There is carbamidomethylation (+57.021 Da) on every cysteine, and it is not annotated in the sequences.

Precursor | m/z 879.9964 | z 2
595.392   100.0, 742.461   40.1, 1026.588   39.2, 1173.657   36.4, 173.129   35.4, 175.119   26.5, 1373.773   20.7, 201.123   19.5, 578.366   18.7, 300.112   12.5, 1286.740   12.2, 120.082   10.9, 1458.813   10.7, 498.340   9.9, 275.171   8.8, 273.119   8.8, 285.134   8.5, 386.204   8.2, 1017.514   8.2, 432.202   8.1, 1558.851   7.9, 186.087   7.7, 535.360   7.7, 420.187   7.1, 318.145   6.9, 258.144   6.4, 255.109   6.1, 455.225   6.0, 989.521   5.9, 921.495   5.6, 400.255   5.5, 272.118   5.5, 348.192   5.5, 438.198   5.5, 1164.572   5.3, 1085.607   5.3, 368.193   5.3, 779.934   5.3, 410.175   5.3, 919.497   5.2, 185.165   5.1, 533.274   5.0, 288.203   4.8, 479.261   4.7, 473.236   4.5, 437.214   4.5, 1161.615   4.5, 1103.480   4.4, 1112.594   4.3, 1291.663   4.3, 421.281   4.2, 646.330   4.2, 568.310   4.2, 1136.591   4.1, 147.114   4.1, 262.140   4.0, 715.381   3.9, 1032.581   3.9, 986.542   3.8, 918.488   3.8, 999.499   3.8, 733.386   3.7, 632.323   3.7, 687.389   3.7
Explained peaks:
- 175.119: y1
- 288.203: y2
- 498.340: y4
- 595.392: y5
- 742.461: y6
- 1026.588: y8
- 1173.657: y9
- 1286.740: y10
- 1373.773: y11
- 687.389: y11^2
- 1558.851: y13
- 779.934: y13^2
- 201.123: b2
- 258.144: b3
- 386.204: b4
- 473.236: b5
- 733.386: b7
- 1017.514: b9
- 578.366: y5-NH3
- 368.193: b4-H2O
- 455.225: b5-H2O
- 568.310: b6-H2O
- 715.381: b7-H2O
- 999.499: b9-H2O
- 173.129: a2
- 989.521: a9
- 186.087: internal GQ
- 255.109: internal GQS-H2O
- 273.119: internal GQS
- 285.134: internal FH
- 348.192: internal SLF
- 421.281: internal PPLL
- 432.202: internal FFH
- 120.082: imm. F
ID: SLGQSLFFHFPPLLR (fairly confident, 90%)
Elemental formula: C86H127N21O19; Calculated monoisotopic mass: 1757.9617 Da; Precursor mass error: +9.4 ppm; Cleavages seen: 11 of 14; Measured neutral mass: 1757.978 Da; Order not fixed by the main ion series: S1-L2, F8-H9, P12-L13

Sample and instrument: Sample: Homo sapiens. Experimental condition: clinical group: histologically normal; time: adult; material: monocytes; extract: basic reversed-phase peptide fractionation; method: basic reversed-phase fractionation, LTQ Orbitrap Elite; fraction: 07. Fragmentation = HCD.